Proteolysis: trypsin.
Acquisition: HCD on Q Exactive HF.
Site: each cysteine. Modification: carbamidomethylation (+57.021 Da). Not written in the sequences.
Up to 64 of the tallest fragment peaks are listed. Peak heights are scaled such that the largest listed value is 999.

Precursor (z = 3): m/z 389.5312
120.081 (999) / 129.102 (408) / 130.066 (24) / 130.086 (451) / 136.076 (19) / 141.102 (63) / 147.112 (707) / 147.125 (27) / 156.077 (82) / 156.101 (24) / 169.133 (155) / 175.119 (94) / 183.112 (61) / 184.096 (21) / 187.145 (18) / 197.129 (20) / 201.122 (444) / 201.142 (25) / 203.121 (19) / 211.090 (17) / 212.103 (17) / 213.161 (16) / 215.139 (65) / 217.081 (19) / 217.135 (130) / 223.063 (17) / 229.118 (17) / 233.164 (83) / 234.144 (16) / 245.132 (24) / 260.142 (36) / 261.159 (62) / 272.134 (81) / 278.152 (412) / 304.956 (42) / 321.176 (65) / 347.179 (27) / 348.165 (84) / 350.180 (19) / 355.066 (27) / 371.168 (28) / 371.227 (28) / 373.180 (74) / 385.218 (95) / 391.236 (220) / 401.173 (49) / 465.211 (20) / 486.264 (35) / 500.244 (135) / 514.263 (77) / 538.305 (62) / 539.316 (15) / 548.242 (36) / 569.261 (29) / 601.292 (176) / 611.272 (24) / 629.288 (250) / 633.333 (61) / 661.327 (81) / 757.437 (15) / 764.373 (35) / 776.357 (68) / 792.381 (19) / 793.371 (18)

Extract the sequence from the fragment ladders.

Converting the precursor at m/z 389.5312 (3+) to neutral mass gives 1165.572 Da.

y ladder from the C-terminus, baseline water + proton = 19.018:
y1 147.112: +128.094 = K
y2 278.152: +131.040 = M
y3 391.236: +113.084 = L/I
y4 538.305: +147.069 = F
Remainder from the last y ion to MH+: 628.27 = an unresolved gap

Starting from a proton (1.007), the b series reads from the N-terminus:
b2 229.118: +228.111 = a gap that may be D + L/I, or E + V, or M + P (this step gives no order)
b3 385.218: +156.100 = R
b4 500.244: +115.026 = D
b5 629.288: +129.044 = E
b6 776.357: +147.069 = F
What remains between the final b ion and the whole peptide (MH+, less water)? 372.21 = an unresolved gap

Reading, N- to C-terminus: <228.111>RDEFLMK (unresolved stretches are given as masses). Read L as L or I.

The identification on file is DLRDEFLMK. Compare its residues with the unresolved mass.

DL weighs 228.111, for the gap of 228.111.
Total: 1165.580 Da calculated, 1165.572 Da from the precursor.

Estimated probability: 99%
Peaks accounted for: 120.081 = immonium F, 129.102 = y1-H2O, 130.086 = y1-NH3, 147.112 = y1, 201.122 = a2, 217.135 = LM-CO internal, 229.118 = b2, 233.164 = FL-CO internal, 245.132 = LM internal, 260.142 = y2-H2O, 261.159 = FL internal, 272.134 = RD internal, 278.152 = y2, 385.218 = b3, 391.236 = y3, 500.244 = b4, 514.263 = LRDE internal, 538.305 = y4, 548.242 = RDEF internal, 601.292 = a5, 611.272 = b5-H2O, 629.288 = b5, 776.357 = b6